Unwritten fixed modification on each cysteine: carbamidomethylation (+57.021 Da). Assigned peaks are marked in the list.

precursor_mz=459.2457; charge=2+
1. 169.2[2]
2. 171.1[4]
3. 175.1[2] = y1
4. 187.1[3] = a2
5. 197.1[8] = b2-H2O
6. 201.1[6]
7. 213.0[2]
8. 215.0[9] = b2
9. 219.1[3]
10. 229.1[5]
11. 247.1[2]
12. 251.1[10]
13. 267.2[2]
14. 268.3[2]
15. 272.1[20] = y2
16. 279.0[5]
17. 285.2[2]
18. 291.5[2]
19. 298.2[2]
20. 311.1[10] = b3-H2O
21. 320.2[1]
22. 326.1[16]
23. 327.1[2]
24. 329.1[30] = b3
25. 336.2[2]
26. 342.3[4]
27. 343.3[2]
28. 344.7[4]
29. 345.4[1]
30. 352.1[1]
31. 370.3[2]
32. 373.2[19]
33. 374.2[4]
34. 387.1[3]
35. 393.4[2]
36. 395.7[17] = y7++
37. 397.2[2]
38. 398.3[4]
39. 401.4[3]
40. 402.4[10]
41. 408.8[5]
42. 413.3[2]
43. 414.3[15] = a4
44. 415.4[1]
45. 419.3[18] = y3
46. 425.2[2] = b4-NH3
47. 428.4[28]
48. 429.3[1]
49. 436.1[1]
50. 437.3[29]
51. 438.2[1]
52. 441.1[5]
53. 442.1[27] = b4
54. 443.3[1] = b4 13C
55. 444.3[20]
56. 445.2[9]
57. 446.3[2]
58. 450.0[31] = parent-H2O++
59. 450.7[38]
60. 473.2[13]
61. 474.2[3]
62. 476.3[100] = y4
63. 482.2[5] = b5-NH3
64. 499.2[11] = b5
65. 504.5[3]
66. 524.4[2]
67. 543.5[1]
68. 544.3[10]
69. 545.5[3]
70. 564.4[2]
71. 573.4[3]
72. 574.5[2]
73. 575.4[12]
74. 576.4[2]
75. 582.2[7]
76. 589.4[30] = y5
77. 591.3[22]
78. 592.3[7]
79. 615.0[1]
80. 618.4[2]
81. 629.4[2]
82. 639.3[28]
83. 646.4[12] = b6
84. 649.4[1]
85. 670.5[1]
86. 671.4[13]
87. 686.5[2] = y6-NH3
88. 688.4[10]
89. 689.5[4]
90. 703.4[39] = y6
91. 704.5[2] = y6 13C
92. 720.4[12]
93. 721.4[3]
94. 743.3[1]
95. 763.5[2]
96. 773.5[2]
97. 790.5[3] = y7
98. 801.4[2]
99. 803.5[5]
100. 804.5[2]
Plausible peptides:
- [Delta:H(2)C(2)]-TSNLGFPR: probable, 85%
PTMs: an acetaldehyde adduct on the N-terminus; Error: +0.2 ppm; Bonds covered: 7 of 7; Protein: 5-methyltetrahydropteroyltriglutamate--homocysteine methyltransferase (metE, A6QE38); Species: Staphylococcus aureus; Residues whose order the peaks leave open: none

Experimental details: Species: Staphylococcus aureus subsp. aureus str. Newman. Proteins were subjected to digestion with trypsin. The technique used to fragment the peptides was CID. Low-resolution MS/MS; allow 0.5 m/z on fragment masses.